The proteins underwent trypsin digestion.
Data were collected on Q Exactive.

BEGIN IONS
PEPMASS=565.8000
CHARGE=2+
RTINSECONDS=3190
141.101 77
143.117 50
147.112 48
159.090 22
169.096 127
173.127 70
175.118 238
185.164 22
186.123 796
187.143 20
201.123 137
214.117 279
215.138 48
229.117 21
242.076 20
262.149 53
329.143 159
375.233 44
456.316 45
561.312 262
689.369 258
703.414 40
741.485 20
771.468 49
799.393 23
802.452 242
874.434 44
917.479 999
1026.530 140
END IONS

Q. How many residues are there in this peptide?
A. Residue count: 9.

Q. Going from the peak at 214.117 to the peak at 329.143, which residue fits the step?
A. That is a gap of 115.026, so it matches aspartate (D) (residue mass 115.027).

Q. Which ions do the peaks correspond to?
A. {"159.090": "imm(W)", "173.127": "internal LS-CO", "175.118": "y(1)", "186.123": "a(2)", "201.123": "internal LS", "214.117": "b(2)", "229.117": "internal DI", "262.149": "y(2)", "329.143": "b(3)", "375.233": "y(3)", "561.312": "y(4)", "689.369": "y(5)", "802.452": "y(6)", "917.479": "y(7)"}

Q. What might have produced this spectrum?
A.
* NVDIQWLSR (confidence 99%)